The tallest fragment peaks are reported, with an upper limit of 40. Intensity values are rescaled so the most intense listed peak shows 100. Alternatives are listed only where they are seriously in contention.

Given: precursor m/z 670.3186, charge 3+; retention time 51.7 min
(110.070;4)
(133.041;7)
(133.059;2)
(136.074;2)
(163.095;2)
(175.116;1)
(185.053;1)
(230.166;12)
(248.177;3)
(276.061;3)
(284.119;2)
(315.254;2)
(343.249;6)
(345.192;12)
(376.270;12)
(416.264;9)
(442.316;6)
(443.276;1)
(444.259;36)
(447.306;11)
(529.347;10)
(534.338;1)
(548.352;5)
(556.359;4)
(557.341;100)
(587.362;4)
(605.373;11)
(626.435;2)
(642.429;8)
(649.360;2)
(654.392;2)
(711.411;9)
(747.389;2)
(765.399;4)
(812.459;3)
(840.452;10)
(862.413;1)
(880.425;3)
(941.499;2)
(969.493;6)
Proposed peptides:
  (tmt)-LVDPGEEC(cam)DC(cam)GTAK(tmt) | 99%
Chemical formula: C77[13C]8H139N19[15N]2O30S2 | Calculated mass: 2007.9647 Da | Share of listed intensity explained: 72% | Bond coverage: 13 of 13 | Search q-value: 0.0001 | Source protein: Disintegrin and metalloproteinase domain-containing protein 9 (Adam9, Q61072) | Protein's organism: Mus musculus | Measured neutral mass: 2007.934 Da | Stretches of unproven order: none
Fragment annotation: y1 (376.270) | y2 (447.306) | y3 (548.352) | y4 (605.373) | y5 (765.399) | y6 (880.425) | b1 (343.249) | b2 (442.316) | b3 (557.341) | b4 (654.392) | b5 (711.411) | b6 (840.452) | b7 (969.493) | y4-H2O (587.362) | y5-H2O (747.389) | y6-H2O (862.413) | a1 (315.254) | a3 (529.347) | a6 (812.459) | a7 (941.499) | int(C(cam)D) (276.061) | int(PGE) (284.119) | immonium C(cam) (133.041) | tag ion (230.166)

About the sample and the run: Organism(s): Mus musculus. The study tests whether sitagliptin, an antidiabetic drug, reduces L-dopa-induced dyskinesia in a mouse model of Parkinson's disease made by unilateral 6-OHDA lesion. Lesioned mice received L-dopa with vehicle or with sitagliptin for 11 days, and striatal proteomes were compared by TMT 11-plex labelling with high-pH fractionation. Conditions of this sample: run type: fraction series; material: striatum; mixed conditions: vehicle + L-dopa and sitagliptin + L-dopa; fraction: fraction 01. Proteins were proteolysed with trypsin. Fragmentation: HCD; instrument: Orbitrap Exploris 240.